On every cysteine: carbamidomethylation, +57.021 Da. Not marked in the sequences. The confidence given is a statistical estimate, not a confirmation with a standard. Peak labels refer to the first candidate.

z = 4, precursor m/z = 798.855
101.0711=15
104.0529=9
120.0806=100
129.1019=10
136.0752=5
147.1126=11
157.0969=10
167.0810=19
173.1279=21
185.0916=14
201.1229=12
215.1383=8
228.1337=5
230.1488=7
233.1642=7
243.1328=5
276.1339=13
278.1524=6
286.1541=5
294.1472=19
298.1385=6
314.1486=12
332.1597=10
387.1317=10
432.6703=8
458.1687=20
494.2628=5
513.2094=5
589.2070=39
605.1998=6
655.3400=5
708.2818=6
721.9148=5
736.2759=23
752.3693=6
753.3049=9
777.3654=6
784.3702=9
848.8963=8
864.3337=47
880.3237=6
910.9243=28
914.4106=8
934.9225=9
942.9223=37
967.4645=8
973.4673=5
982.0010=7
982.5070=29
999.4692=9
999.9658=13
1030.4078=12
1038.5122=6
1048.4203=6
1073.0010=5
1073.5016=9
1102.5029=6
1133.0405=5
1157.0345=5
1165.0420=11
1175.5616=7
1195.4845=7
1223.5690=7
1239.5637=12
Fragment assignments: 147.1126 is y1 +K | 294.1472 is y2 +M[Oxidation] | 494.2628 is y4 +SI | 973.4673 is y8 | 1102.5029 is y9 +E | 1239.5637 is y10 +H | 784.3702 is y14++ | 848.8963 is y15++ +E | 914.4106 is y16++ +M | 942.9223 is y17++ +G | 999.4692 is y18++ +L | 1073.0010 is y19++ +F | 1165.0420 is y21++ +PS | 387.1317 is b3 +CPE | 458.1687 is b4 +A | 589.2070 is b5 +M | 736.2759 is b6 +F | 864.3337 is b7 +Q | 1048.4203 is b9 +PS | 1195.4845 is b10 +F | 129.1019 is y1-H2O | 230.1488 is y2-CH4SO | 1038.5122 is y9-CH4SO | 1175.5616 is y10-CH4SO | 752.3693 is y14-CH4SO++ | 910.9243 is y17-CH4SO++ | 967.4645 is y18-CH4SO++ | 1133.0405 is y21-CH4SO++ | 1030.4078 is b9-H2O | 708.2818 is a6 | 157.0969 is internal-PS-CO | 167.0810 is internal-PS-H2O | 173.1279 is internal-SI-CO | 185.0916 is internal-PS | 201.1229 is internal-SI | 276.1339 is internal-FQ | 298.1385 is internal-PEA | 314.1486 is internal-PSF-H2O | 332.1597 is internal-PSF | 101.0711 is Q immonium | 104.0529 is M immonium | 120.0806 is F immonium | 136.0752 is Y immonium | 999.9658 is y18++ M+1 | 1073.5016 is y19++ M+1
Peptide call: CPEAMFQPSFLGMESAGIHETTYNSIM[Oxidation]K
Estimated confidence: 90%
Elemental formula: C138H210N34O45S4; Calculated monoisotopic mass: 3191.4072 Da; Backbone bonds with an ion: 17 of 27

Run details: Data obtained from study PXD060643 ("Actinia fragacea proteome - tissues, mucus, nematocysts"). Material from Actinia fragacea was analysed. Sample details: material: nematocysts; extract: SDT buffer protein extract, trypsin digest. Digested with trypsin. The mass spectrometer used for acquisition was Q Exactive HF.